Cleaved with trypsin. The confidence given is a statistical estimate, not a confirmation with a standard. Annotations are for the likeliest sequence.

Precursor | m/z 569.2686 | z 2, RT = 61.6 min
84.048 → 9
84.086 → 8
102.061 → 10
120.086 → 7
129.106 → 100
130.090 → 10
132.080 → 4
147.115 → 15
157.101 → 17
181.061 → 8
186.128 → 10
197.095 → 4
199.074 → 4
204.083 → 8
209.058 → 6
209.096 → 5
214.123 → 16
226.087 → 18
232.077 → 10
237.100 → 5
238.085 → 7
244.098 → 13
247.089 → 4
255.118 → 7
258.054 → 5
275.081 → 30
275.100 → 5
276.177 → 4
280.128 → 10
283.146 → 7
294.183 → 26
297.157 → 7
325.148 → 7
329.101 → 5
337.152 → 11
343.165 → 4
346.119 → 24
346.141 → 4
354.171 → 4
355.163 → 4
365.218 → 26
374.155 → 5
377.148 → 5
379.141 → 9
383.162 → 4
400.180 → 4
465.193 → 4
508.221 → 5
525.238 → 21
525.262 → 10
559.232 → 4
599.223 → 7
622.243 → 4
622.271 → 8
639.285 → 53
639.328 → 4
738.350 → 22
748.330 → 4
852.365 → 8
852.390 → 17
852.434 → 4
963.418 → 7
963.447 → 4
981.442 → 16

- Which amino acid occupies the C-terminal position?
  Lysine, K.

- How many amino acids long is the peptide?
  It has 10 residues.

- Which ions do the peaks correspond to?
  147.115 = y1; 294.183 = y2; 365.218 = y3; 525.238 = y4; 639.285 = y5; 738.350 = y6; 852.390 = y7; 981.442 = y8; 400.180 = b4; 508.221 = y4-NH3; 622.271 = y5-NH3; 963.447 = y8-H2O; 383.162 = b4-NH3; 379.141 = internal-C[Carbamidomethyl]AF

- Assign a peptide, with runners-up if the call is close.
  GVENVNC[Carbamidomethyl]AFK
Chance of being right: 99%

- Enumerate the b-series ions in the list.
  b4.

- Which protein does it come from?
  Large ribosomal subunit protein bL25 (rplY, Q9ZJC4, Helicobacter pylori), residues 32 to 41.

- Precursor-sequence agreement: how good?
  Referenced to the computed m/z of 569.2715, the error is -5.1 ppm.

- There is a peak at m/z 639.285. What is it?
  You are looking at y5 at m/z 639.285, which corresponds to the last 5 residues (NCAFK), charge 1+.